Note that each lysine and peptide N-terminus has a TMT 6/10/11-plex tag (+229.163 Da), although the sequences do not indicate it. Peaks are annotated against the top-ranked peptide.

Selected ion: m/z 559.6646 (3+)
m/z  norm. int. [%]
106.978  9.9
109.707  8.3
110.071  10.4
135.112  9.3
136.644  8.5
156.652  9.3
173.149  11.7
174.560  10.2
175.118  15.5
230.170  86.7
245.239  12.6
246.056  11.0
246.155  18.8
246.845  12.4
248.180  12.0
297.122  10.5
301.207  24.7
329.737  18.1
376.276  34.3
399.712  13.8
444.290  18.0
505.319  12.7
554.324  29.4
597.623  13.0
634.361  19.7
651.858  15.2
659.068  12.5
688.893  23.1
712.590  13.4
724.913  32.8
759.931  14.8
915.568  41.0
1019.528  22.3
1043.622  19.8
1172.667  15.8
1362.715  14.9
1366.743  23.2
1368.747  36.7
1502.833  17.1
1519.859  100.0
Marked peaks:
230.170	tag ion
915.568	b4
376.276	y1
301.207	b1
688.893	y7^2
1019.528	y6
1043.622	b5
634.361	y3
329.737	b2^2
1172.667	b6
505.319	y2
Proposed sequence: AKQEQEEK
Confidence: 99%
Modified residues: only the fixed ones
Molecular formula: C64[13C]12H128N15[15N]3O23
Theoretical neutral mass: 1675.9713 Da
Explained intensity: 38%
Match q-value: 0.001
Organism: Canis lupus

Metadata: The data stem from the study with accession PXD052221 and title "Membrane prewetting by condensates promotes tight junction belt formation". Derived from Canis lupus familiaris. Sample conditions: strain: MDCK-II. The peptides come from proteins digested with trypsin. MS used: Orbitrap Fusion Lumos.